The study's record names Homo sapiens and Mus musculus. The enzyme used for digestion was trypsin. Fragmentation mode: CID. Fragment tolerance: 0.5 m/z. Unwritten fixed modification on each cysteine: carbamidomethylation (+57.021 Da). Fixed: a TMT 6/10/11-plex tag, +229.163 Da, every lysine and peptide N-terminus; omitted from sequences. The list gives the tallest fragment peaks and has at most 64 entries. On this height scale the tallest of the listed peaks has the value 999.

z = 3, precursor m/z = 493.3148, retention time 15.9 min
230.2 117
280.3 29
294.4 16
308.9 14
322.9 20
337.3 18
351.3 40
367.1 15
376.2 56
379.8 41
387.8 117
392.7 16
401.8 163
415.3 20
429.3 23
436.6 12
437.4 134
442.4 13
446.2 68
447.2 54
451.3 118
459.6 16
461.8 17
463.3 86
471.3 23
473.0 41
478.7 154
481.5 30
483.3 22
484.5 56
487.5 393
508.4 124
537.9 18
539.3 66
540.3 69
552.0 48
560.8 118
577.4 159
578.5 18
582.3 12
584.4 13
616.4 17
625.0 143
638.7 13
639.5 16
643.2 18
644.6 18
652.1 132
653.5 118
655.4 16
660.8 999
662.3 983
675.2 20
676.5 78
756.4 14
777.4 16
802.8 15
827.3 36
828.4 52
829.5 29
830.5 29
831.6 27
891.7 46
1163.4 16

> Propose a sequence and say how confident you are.
KGGTVNSK (confidence 99%)

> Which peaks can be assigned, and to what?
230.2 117 ?
280.3 29 ?
294.4 16 ?
308.9 14 ?
322.9 20 ?
337.3 18 ?
351.3 40 b(3)^2
367.1 15 ?
376.2 56 y(1)
379.8 41 ?
387.8 117 ?
392.7 16 ?
401.8 163 b(4)^2
415.3 20 ?
429.3 23 ?
436.6 12 ?
437.4 134 y(7)-H2O^2
442.4 13 ?
446.2 68 ?
447.2 54 ?
451.3 118 b(5)^2
459.6 16 ?
461.8 17 ?
463.3 86 y(2)
471.3 23 ?
473.0 41 ?
478.7 154 ?
481.5 30 ?
483.3 22 ?
484.5 56 ?
487.5 393 parent-H2O^3
508.4 124 b(6)^2
537.9 18 ?
539.3 66 ?
540.3 69 ?
552.0 48 b(7)^2
560.8 118 ?
577.4 159 y(3)
578.5 18 y(3) 13C
582.3 12 ?
584.4 13 ?
616.4 17 ?
625.0 143 ?
638.7 13 ?
639.5 16 ?
643.2 18 ?
644.6 18 ?
652.1 132 ?
653.5 118 ?
655.4 16 ?
660.8 999 ?
662.3 983 ?
675.2 20 ?
676.5 78 y(4)
756.4 14 ?
777.4 16 ?
802.8 15 ?
827.3 36 ?
828.4 52 ?
829.5 29 ?
830.5 29 ?
831.6 27 ?
891.7 46 y(7)
1163.4 16 ?